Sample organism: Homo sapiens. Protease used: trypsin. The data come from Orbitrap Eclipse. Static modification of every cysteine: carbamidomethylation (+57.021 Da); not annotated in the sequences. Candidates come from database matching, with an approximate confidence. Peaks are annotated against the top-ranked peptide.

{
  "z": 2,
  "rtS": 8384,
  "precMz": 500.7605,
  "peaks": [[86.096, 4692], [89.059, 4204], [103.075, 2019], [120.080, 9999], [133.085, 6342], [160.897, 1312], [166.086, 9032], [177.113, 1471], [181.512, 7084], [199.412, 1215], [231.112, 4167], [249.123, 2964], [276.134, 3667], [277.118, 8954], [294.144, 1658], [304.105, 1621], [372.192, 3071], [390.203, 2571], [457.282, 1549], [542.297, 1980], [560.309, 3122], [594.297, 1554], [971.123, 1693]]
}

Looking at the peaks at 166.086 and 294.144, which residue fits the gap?
The gap is 128.058, which matches glutamine (Q), residue mass 128.059.

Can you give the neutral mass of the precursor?
999.506 Da, from (m/z − 1.00728) × 2.

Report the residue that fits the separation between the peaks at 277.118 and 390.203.
Gap 113.085: leucine or isoleucine (L/I), residue mass 113.084.

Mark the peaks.
86.096 imm L/I
120.080 imm F
166.086 y1
249.123 a2
276.134 y2-H2O
277.118 b2
294.144 y2
372.192 b3-H2O
390.203 b3
542.297 b5-H2O
560.309 b5
594.297 y5-NH3

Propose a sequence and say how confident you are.
EFLLGFQF
Reliability: 99%

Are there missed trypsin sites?
None.

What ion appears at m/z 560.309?
Peak at m/z 560.309, assigned b5: the first 5 residues (EFLLG), charge 1+.